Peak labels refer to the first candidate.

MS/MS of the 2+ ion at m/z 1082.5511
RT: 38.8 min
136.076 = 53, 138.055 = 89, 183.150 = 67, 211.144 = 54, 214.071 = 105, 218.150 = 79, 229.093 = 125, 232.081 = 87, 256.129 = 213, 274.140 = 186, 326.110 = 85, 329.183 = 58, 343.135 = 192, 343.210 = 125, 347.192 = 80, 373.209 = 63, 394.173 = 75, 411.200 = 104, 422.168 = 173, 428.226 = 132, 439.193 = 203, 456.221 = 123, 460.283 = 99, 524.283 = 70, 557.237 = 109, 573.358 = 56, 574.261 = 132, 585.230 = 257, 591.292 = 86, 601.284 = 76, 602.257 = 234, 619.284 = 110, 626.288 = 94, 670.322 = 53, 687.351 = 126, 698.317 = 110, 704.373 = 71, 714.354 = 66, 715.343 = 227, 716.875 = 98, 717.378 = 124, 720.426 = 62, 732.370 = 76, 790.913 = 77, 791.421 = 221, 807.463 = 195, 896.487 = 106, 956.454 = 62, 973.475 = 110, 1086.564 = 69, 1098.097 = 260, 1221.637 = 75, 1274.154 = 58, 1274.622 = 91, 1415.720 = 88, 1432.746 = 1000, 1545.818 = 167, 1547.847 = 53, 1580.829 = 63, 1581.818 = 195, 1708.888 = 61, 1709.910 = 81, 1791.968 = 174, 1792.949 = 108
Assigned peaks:
imm(Y)	136.08
int. LP-CO	183.15
int. LP	211.14
y2	218.15
b2	229.09
b4-NH3	326.11
y3-H2O	329.18
b4	343.14
y3	347.19
a5	428.23
b5-NH3	439.19
b5	456.22
y4	460.28
y5	573.36
a6	591.29
b6-NH3	602.26
b6	619.28
int. PNSNNV	626.29
a7	704.37
b7-H2O	714.35
b7-NH3	715.34
y13²⁺	716.88
y13²⁺ isotope	717.38
y6	720.43
b7	732.37
y7	807.46
y11	1221.64
y13-NH3	1415.72
y13	1432.75
y14	1545.82
y15	1708.89
Proposed sequence: NNGGLYLPNSNNVSFIIEAK
Confidence in the match: good
Formula: C96H150N26O31 | Calculated monoisotopic mass: 2163.0960 Da | Precursor error: -3.9 ppm | Cleavages seen: 12 of 19 | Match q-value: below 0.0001 | From protein: branched-chain-amino-acid transaminase (Celly_3182, F0REI4) | Organism: Cellulophaga lytica
Apparently also in the isolation window: SSVVPLPIENVDTDQIIPAR (2+), giving b3 274.14, y3 343.21, b4 373.21, y14 1580.83

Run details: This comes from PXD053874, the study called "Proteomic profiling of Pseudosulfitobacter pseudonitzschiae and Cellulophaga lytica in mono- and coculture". Species in the dataset: Cellulophaga lytica and Pseudosulfitobacter pseudonitzschiae. Sample conditions: material: cells from agar colonies; medium: RMAR agar (1.2% agar). Enzymatic digestion was performed using trypsin. The mass spectrometer used was Orbitrap Exploris 480, with HCD as the fragmentation method.